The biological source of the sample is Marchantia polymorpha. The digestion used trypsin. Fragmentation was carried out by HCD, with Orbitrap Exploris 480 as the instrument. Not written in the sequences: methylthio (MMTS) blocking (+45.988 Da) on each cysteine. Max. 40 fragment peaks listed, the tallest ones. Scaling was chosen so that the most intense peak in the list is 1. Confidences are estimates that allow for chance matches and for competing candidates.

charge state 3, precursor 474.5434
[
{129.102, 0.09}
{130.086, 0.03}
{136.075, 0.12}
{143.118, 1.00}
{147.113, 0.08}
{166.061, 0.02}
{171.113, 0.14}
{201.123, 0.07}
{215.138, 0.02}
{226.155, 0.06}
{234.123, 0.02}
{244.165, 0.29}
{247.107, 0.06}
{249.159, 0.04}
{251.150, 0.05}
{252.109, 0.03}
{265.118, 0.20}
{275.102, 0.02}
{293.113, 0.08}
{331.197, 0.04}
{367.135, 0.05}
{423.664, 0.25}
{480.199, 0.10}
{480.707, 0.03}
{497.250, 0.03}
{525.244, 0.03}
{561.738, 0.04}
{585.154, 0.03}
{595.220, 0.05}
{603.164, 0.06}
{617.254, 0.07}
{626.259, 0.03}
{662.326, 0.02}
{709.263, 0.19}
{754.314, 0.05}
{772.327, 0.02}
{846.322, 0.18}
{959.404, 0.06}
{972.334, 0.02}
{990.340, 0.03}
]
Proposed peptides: {"GLEYLHNDCSPK": "99%"}
Formula: C60H92N16O20S2
Explained peaks: 147.11 [y1 +K], 244.17 [y2 +P], 331.20 [y3 +S], 595.22 [y5 +DC], 709.26 [y6 +N], 846.32 [y7 +H], 423.66 [y7²⁺], 959.40 [y8 +L], 561.74 [y9²⁺ +Y], 626.26 [y10²⁺ +E], 171.11 [b2 +GL], 129.10 [y1-H2O], 130.09 [y1-NH3], 226.16 [y2-H2O], 617.25 [y10-H2O²⁺], 143.12 [a2], 251.15 [int. LH], 252.11 [int. HN], 265.12 [int. EY-CO], 275.10 [int. EY-H2O], 293.11 [int. EY], 367.14 [int. HND], 136.08 [immonium Y]